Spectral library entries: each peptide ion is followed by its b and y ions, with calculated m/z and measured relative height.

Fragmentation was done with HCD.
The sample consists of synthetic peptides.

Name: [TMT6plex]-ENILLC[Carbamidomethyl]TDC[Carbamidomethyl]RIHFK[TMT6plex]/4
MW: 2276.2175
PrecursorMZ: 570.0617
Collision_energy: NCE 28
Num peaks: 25
262.176 1 y2²⁺
330.705 2 y3²⁺
363.878 6 y6³⁺
376.276 11 y1
435.903 6 y8³⁺
465.298 1 y5²⁺
473.256 22 b2
489.246 22 y9³⁺
523.344 10 y2
526.941 21 y10³⁺
545.313 21 y6²⁺
564.636 10 y11³⁺
585.634 7 b12³⁺
586.340 90 b3
602.827 20 y7²⁺
653.350 48 y8²⁺
660.403 2 y3
699.424 48 b4
733.366 100 y9²⁺
752.876 1 b10²⁺
789.908 67 y10²⁺
809.418 4 b11²⁺
812.508 15 b5
846.450 5 y11²⁺
972.539 1 b6

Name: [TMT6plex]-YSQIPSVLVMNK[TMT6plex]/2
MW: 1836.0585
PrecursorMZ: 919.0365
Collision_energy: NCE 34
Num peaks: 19
376.276 22 y1
393.234 21 b1
480.266 14 b2
490.319 19 y2
608.324 81 b3
621.359 29 y3
720.428 19 y4
721.408 83 b4
833.512 17 y5
905.493 5 b6
932.580 4 y6
1004.561 8 b7
1019.612 5 y7
1116.665 100 y8
1117.646 41 b8
1216.714 7 b9
1229.749 9 y9
1347.754 3 b10
1444.839 11 y11

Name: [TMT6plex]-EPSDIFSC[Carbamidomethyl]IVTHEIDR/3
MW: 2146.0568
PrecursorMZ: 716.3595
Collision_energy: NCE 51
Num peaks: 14
175.119 35 y1
290.146 4 y2
335.169 3 y5²⁺
359.213 56 b1
403.230 9 y3
456.266 3 b2
532.273 8 y4
543.298 5 b3
658.325 100 b4
669.331 5 y5
770.379 5 y6
771.409 15 b5
869.448 3 y7
918.477 2 b6

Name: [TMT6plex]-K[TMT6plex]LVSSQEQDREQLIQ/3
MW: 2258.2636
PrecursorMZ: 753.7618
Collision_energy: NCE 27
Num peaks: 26
147.076 100 y1
260.160 43 y2
294.218 5 b1²⁺
350.760 14 b2²⁺
373.245 4 y3
400.294 42 b3²⁺
443.810 14 b4²⁺
487.326 11 b5²⁺
551.355 14 b6²⁺
587.428 3 b1
615.877 18 b7²⁺
630.346 18 y5
679.906 7 b8²⁺
737.419 32 b9²⁺
786.447 15 y6
799.581 3 b3
815.470 4 b10²⁺
879.991 5 b11²⁺
901.474 3 y7
944.020 16 b12²⁺
1000.562 36 b13²⁺
1029.532 4 y8
1057.104 35 b14²⁺
1158.575 4 y9
1373.666 3 y11
1460.698 5 y12

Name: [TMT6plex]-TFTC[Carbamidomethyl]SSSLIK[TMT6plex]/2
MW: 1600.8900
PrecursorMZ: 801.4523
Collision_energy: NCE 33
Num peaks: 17
331.218 31 b1
376.276 100 y1
478.286 14 b2
489.360 28 y2
579.334 19 b3
602.444 9 y3
689.476 14 y4
776.508 11 y5
826.397 13 b5
863.540 11 y6
913.429 10 b6
1000.461 12 b7
1023.571 10 y7
1113.545 25 b8
1124.618 10 y8
1226.629 18 b9
1271.687 11 y9

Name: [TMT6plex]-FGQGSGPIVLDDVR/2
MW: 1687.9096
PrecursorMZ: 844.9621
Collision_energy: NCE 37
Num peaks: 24
175.119 21 y1
274.187 100 y2
377.239 10 b1
389.214 17 y3
434.260 6 b2
504.241 2 y4
562.319 7 b3
617.325 2 y5
619.340 4 b4
706.372 5 b5
716.394 2 y6
763.394 11 b6
860.446 1 b7
926.531 2 y8
973.530 7 b8
983.552 2 y9
1070.584 1 y10
1072.599 4 b9
1127.605 3 y11
1185.683 1 b10
1300.710 3 b11
1312.686 4 y13
1415.737 7 b12
1514.805 1 b13

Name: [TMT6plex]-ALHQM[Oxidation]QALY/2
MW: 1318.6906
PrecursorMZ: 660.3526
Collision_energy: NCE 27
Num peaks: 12
295.165 1 y2
340.208 4 b4²⁺
413.726 10 b5²⁺
414.291 3 b2
477.755 40 b6²⁺
513.274 100 b7²⁺
551.350 9 b3
569.816 36 b8²⁺
679.409 8 b4
826.444 4 b5
954.503 1 b6
1025.540 2 b7